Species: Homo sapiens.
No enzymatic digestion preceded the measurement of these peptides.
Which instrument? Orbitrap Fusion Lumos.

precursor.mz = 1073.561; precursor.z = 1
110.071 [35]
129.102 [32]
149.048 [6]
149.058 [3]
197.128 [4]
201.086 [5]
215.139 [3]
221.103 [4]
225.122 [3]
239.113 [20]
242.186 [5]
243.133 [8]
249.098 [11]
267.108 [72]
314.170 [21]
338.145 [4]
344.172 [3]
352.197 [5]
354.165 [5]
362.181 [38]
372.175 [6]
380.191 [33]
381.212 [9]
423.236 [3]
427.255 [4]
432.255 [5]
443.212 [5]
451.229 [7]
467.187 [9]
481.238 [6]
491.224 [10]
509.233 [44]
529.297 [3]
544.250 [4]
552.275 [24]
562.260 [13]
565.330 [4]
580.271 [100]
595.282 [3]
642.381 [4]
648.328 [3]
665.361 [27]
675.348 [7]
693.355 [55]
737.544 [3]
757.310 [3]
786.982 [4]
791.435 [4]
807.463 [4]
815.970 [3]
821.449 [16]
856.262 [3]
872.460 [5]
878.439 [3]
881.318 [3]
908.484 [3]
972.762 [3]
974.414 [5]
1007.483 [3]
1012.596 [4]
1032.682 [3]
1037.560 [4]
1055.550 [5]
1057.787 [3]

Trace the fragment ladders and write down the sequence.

The precursor at m/z 1073.561 with charge 1+ has a neutral mass of 1072.554 Da.

With water plus a proton (19.018) as the starting point, the y ladder from the C-terminus reads:
y(n) 381.212: +362.194 = an unread stretch
y(n) 565.330: +184.118 = maybe A + L/I; order not shown
y(n) 807.463: +242.133 = maybe E + L/I, or K + N; order not shown
MH+ exceeds the last y ion by 266.10, corresponding to maybe E + H; order not shown

The b series goes from the N-terminus, and its starting value is a proton (1.007):
b2 267.108: +266.101 = maybe E + H; order not shown
b3 380.191: +113.083 = L/I
b4 509.233: +129.042 = E
b5 580.271: +71.038 = A
b6 693.355: +113.084 = L/I
b7 821.449: +128.094 = K
b8 908.484: +87.035 = S
Interval from the last b ion to the full peptide (MH+ less H2O): 147.07 = F

Combined: {266.101}LEALKSF. These steps give only the mass of each gap. Mass does not tell L from I, so L stands for either.

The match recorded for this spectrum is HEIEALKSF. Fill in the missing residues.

266.101 Da is HE, whose residues add up to 266.102.
Its calculated mass is 1072.555 Da, and the precursor gives 1072.554.

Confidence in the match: 99%
Ion assignments:
m/z 381.212: y3
m/z 565.330: y5
m/z 807.463: y7
m/z 267.108: b2
m/z 380.191: b3
m/z 509.233: b4
m/z 580.271: b5
m/z 693.355: b6
m/z 821.449: b7
m/z 908.484: b8
m/z 491.224: b4-H2O
m/z 562.260: b5-H2O
m/z 675.348: b6-H2O
m/z 239.113: a2
m/z 352.197: a3
m/z 481.238: a4
m/z 552.275: a5
m/z 665.361: a6
m/z 1055.550: precursor-H2O
m/z 201.086: internal EA
m/z 215.139: internal EI-CO
m/z 225.122: internal EI-H2O
m/z 242.186: internal LK
m/z 243.133: internal EI
m/z 314.170: internal IEA
m/z 354.165: internal EIE-H2O
m/z 372.175: internal EIE
m/z 427.255: internal IEAL
m/z 443.212: internal EIEA
m/z 110.071: immonium H